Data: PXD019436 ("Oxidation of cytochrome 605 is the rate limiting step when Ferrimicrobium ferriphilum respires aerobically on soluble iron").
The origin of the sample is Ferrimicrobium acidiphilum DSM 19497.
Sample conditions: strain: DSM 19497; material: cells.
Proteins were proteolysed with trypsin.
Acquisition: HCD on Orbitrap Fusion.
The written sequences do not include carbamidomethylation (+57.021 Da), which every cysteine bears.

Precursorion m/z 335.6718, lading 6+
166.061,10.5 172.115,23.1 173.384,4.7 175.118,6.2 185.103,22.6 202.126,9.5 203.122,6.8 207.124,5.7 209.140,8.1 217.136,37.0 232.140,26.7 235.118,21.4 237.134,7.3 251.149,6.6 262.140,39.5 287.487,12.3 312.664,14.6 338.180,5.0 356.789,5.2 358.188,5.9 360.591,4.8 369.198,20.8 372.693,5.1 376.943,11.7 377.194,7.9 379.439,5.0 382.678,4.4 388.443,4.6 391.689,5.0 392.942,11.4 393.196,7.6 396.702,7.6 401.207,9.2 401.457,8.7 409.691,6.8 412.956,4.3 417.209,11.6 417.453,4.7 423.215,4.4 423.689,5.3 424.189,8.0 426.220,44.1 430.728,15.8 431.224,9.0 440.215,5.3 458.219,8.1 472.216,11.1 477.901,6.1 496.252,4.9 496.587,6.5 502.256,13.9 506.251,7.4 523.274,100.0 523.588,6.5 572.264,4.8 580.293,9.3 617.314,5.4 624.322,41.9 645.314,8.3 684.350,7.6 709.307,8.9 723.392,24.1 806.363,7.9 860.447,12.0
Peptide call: VMLPHSSM(+15.99)HLHVTPGHGR
Confidence in the match: fair
Also possible: VM(+15.99)LPHSSMHLHVTPGHGR [speculative]
Precursor neutral mass: 2007.987 Da
Annotation under the best match: 523.274 [y5], 426.220 [y4], 624.322 [y6], 262.140 [y5²⁺], 232.140 [y2], 723.392 [y7], 185.103 [y3²⁺], 235.118 [internal PH], 369.198 [y3], 430.728 [y8²⁺], 312.664 [y6²⁺], 287.487 [y8³⁺], 860.447 [y8], 209.140 [internal HV-CO], 506.251 [y5-NH3], 237.134 [internal HV], 203.122 [a2], 251.149 [internal HL], 523.588 [y14³⁺], 496.587 [b13³⁺ M+1], 175.118 [y1], 477.901 [y13³⁺], 207.124 [internal PH-CO], 338.180 [internal HVT], 496.252 [b13³⁺]